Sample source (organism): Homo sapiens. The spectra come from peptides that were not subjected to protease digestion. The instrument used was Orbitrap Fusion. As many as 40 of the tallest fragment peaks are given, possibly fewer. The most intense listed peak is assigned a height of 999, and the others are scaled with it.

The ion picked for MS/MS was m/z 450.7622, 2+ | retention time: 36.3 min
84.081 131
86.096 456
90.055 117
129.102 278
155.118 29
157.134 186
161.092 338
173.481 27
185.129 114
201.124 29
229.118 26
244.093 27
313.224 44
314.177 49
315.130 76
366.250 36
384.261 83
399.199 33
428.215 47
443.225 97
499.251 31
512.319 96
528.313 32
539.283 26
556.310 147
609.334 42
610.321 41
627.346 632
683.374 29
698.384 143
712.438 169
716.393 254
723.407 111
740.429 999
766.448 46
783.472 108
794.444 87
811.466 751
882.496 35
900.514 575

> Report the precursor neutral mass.
It is 899.510 Da, since (m/z − 1.00728) × 2 gives that value.

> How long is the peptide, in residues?
9 residues long.

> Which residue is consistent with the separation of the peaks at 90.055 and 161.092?
For a gap of 71.037, the match is alanine (A), with residue mass 71.037.

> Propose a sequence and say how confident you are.
ALKAQDLAA, firm, 99%

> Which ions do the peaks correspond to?
84.081	immonium K-17
86.096	immonium L/I
90.055	y_1
157.134	a_2
161.092	y_2
185.129	b_2
201.124	int DL-28
229.118	int DL
244.093	int QD
313.224	b_3
314.177	b_6^2+
315.130	int AQD
366.250	b_4-18
384.261	b_4
428.215	int AQDL
443.225	int KAQD
499.251	y_5-18
512.319	b_5
609.334	b_6-18
610.321	b_6-17
627.346	b_6
698.384	y_7-18
712.438	a_7
716.393	y_7
723.407	b_7-17
740.429	b_7
783.472	a_8
794.444	b_8-17
811.466	b_8
900.514	precursor

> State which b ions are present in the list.
b2, b3, b4, b5, b6, b7 and b8.

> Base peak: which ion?
The signal at m/z 740.429 corresponds to b_7, namely the first 7 residues (ALKAQDL), charge 1+.